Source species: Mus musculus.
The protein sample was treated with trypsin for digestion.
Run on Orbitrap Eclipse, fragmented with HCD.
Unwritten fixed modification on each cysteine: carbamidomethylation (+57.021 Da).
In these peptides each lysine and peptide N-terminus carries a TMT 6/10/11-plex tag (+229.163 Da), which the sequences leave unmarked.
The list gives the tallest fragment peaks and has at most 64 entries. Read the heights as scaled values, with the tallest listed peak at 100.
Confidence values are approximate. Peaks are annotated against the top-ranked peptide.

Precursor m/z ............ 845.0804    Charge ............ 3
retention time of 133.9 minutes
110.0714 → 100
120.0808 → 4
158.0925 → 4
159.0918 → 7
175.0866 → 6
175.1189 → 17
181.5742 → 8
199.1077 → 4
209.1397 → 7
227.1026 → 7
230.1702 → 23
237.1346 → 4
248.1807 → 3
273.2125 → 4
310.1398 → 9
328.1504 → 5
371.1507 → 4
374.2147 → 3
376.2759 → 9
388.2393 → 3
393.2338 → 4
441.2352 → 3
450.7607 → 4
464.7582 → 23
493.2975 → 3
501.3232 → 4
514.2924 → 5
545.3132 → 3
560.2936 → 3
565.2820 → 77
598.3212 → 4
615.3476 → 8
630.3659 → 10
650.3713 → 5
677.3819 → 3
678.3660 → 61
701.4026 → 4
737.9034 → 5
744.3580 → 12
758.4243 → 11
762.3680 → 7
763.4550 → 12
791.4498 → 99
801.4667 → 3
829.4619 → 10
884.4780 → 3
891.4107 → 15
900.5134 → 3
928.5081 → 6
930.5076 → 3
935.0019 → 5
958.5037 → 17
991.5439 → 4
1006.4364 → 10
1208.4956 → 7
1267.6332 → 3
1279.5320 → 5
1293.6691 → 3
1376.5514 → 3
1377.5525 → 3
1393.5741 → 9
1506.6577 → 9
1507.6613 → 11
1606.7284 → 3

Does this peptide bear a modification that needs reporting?
Yes. Modification entry: oxidation on W15.

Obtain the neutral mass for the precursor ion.
From (m/z − 1.00728) × 3 we get 2532.219 Da.

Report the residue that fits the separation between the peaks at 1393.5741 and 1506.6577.
Observed difference: 113.0836. Matching residue: leucine or isoleucine (L/I). Residue mass: 113.0841.

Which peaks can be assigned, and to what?
175.1189 (y1 +R), 374.2147 (y3 +QA), 560.2936 (y4 +W), 762.3680 (y5 +W[+15.9949]), 891.4107 (y6 +E), 1006.4364 (y7 +D), 1208.4956 (y9 +SD), 1279.5320 (y10 +A), 1393.5741 (y11 +N), 1506.6577 (y12 +I), 393.2338 (b1 +Y), 565.2820 (b3 +GD), 678.3660 (b4 +I), 791.4498 (b5 +L), 928.5081 (b6 +H), 464.7582 (b6^2), 514.2924 (b7^2 +V), 158.0925 (y1-17), 1376.5514 (y11-17), 650.3713 (a4), 763.4550 (a5), 900.5134 (a6), 209.1397 (HV-28 internal), 237.1346 (HV internal), 110.0714 (immonium H), 159.0918 (immonium W), 230.1702 (intact tag), 1377.5525 (y11-17 iso1), 1507.6613 (y12 iso1)

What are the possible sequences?
YGDILHVINASDDEW[+15.9949]WQAR (fairly high)

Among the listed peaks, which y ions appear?
y1, y3, y4, y5, y6, y7, y9, y10, y11 and y12.

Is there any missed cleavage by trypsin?
No.